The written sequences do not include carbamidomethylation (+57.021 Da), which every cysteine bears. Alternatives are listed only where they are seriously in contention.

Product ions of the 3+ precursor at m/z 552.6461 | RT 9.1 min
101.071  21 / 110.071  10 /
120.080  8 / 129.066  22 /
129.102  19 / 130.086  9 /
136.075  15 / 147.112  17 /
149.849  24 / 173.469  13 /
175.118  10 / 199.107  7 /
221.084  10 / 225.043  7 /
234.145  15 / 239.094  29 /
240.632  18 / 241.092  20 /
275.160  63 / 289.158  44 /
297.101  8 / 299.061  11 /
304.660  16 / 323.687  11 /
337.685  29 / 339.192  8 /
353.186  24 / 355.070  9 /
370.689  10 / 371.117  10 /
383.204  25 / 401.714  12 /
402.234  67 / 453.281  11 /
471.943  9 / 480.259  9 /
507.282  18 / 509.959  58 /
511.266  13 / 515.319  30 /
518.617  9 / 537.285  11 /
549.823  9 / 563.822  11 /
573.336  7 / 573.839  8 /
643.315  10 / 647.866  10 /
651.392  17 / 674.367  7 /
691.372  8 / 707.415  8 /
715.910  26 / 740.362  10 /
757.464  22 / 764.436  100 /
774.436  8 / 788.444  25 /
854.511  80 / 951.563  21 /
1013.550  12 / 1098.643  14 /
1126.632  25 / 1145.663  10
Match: GAPERPPPPK[GG]LPASK
Confidence: confident
PTMs: a diglycine remnant of ubiquitin on K10
Calculated mass: 1654.9155 Da
Share of listed intensity explained: 54%
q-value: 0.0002
Measured neutral mass: 1654.916 Da
Order not fixed by the main ion series: G1-A2, P12-A13
Peak annotations: 101.071 a2, 129.066 b2, 129.102 y1-H2O, 130.086 y1-NH3, 147.112 y1, 234.145 y2, 304.660 b6^2+, 353.186 b7^2+, 383.204 int. PER, 401.714 b8^2+, 402.234 y4, 453.281 int. PK[GG]L, 480.259 int. PERP, 509.959 y13^3+, 511.266 b5, 515.319 y5, 573.336 y10^2+, 573.839 y10^2+ iso1, 651.392 y11^2+, 674.367 int. PERPPP, 715.910 y12^2+, 757.464 y6, 764.436 y13^2+, 854.511 y7, 951.563 y8, 1145.663 y10

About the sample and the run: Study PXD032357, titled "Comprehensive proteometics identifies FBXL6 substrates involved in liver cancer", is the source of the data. The sample comes from Mus musculus. Conditions of this sample: material: liver tissue; health: hepatocellular carcinoma. Proteins were cut into peptides with trypsin. MS/MS on Orbitrap Fusion, fragmentation by HCD.